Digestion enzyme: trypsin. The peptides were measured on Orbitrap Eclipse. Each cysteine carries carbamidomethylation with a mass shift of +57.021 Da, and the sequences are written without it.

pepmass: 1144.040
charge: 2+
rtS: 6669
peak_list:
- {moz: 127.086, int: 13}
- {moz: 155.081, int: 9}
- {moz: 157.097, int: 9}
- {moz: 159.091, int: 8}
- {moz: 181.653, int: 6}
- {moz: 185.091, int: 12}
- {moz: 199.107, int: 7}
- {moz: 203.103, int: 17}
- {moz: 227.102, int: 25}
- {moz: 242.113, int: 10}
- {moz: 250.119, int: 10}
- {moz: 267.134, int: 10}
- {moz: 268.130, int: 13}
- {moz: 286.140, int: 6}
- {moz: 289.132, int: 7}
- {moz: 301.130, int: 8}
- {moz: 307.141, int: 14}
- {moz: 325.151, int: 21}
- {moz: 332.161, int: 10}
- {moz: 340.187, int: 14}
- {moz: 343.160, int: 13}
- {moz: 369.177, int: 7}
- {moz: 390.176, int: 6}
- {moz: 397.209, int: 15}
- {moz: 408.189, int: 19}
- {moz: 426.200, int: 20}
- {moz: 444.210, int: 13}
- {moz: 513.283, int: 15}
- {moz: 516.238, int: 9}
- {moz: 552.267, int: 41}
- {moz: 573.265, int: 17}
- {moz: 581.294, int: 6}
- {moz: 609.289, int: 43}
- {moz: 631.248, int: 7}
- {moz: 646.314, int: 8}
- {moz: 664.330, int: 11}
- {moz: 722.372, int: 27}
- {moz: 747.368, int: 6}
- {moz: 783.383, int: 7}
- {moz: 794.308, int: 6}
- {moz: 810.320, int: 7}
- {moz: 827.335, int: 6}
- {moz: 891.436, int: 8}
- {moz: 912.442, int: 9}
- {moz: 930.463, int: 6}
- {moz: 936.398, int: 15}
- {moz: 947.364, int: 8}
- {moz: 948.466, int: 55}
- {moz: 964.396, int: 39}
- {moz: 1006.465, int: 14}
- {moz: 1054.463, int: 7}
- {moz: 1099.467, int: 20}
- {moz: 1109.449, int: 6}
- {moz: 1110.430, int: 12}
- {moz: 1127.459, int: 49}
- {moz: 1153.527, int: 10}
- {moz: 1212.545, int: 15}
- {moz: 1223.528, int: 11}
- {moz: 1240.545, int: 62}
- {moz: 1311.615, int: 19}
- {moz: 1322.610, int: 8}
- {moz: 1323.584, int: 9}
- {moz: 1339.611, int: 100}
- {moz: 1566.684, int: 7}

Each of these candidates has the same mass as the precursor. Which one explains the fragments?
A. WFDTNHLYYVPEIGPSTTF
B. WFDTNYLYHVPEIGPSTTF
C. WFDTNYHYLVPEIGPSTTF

Option: C; peptide: WFDTNYHYLVPEIGPSTTF.

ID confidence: near certain, 99%
Assignments:
267.134,y2
552.267,y5
609.289,y6
722.372,y7
948.466,y9
827.335,b6
964.396,b7
1127.459,b8
1240.545,b9
1339.611,b10
930.463,y9-18
947.364,b7-17
1109.449,b8-18
1110.430,b8-17
936.398,a7
1099.467,a8
1212.545,a9
1311.615,a10
127.086,int GP-28
155.081,int GP
157.097,int PS-28
185.091,int PS
199.107,int PE-28
203.103,int TT
227.102,int PE
242.113,int GPS
268.130,int PST-18
286.140,int PST
301.130,int YH
340.187,int PEI
343.160,int GPST
397.209,int PEIG
513.283,int HYLV
581.294,int PEIGPS
159.091,W immonium